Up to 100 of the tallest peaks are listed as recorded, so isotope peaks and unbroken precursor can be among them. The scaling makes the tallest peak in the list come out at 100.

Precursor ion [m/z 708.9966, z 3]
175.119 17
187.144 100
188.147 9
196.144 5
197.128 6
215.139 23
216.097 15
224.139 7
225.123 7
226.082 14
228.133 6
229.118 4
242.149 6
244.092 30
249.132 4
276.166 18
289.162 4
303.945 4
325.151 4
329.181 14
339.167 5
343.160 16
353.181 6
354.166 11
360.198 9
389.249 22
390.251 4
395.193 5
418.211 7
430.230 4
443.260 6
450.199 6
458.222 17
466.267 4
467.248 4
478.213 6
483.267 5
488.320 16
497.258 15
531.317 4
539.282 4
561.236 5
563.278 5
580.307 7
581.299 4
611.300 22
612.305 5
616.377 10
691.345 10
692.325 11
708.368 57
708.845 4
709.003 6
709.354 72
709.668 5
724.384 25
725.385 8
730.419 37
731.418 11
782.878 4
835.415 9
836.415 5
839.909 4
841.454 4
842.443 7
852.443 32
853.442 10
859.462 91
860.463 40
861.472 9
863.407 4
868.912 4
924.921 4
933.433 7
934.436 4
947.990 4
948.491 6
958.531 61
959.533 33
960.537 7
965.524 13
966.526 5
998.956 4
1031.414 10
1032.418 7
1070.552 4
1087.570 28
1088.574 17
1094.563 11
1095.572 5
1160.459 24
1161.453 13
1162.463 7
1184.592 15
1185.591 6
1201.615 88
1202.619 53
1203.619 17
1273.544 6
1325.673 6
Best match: KMEGDLN[-17.0265]EMEIQLNHANR
Est. probability: 0.70
Ion assignments: 175.119: y1 | 249.132: y4++ | 289.162: y2 | 360.198: y3 | 418.211: y7-NH3++ | 483.267: y8++ | 497.258: y4 | 561.236: b5 | 611.300: y5 | 612.305: y5 isotope | 709.003: precursor+++ | 724.384: y6 | 725.385: y6 isotope | 782.878: y13++ | 835.415: y7-NH3 | 836.415: y7-NH3 isotope | 852.443: y7 | 853.442: y7 isotope | 933.433: y16++ | 948.491: y8-NH3 | 965.524: y8 | 966.526: y8 isotope | 1031.414: b9 | 1032.418: b9 isotope | 1094.563: y9 | 1095.572: y9 isotope | 1160.459: b10 | 1161.453: b10 isotope | 1162.463: b10 2nd isotope | 1273.544: b11

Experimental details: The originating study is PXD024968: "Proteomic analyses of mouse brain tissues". Sample organism: Mus musculus. Digestion enzyme: trypsin. Fragmentation was carried out by HCD, with Q Exactive HF as the instrument.